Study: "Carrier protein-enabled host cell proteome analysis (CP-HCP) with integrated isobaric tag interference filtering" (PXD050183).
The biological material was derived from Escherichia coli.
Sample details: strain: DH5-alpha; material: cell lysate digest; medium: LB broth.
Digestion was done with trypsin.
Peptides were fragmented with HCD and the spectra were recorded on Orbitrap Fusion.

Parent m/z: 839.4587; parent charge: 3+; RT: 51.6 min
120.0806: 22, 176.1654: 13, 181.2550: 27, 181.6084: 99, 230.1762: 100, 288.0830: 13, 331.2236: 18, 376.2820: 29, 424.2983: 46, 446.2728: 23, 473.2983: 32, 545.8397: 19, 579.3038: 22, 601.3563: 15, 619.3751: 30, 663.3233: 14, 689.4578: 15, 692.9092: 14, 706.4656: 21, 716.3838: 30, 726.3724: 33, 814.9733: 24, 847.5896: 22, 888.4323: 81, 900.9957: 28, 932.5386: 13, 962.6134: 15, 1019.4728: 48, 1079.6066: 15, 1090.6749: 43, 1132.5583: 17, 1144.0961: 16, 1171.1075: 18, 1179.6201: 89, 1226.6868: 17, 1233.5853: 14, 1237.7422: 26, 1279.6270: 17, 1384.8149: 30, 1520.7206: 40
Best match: (tmt)-TAAQDGDMIFFGADNK(tmt)K(tmt)
Match probability: 0.99
PTMs: a TMT 6/10/11-plex tag on the N-terminus, a TMT 6/10/11-plex tag on K16 and a TMT 6/10/11-plex tag on K17
Molecular formula: C103[13C]12H181N24[15N]3O33S
Calculated monoisotopic mass: 2515.3349 Da
Precursor mass error: +7.7 ppm
Matched intensity: 51%
Organism: Escherichia coli
Order not fixed by the main ion series: G6-D7, G12-A13, N15-K16
Peaks accounted for: F immonium (120.0806); int DGD (288.0830); b1 (331.2236); y1 (376.2820); y3^2 (424.2983); b3 (473.2983); y6^2 (545.8397); b4 (601.3563); y7^2 (619.3751); y8^2 (692.9092); b5 (716.3838); y10^2 (814.9733); y3 (847.5896); b7 (888.4323); y12^2 (900.9957); y4 (962.6134); b8 (1019.4728); y6 (1090.6749); b9 (1132.5583); y7 (1237.7422); b10 (1279.6270); y8 (1384.8149)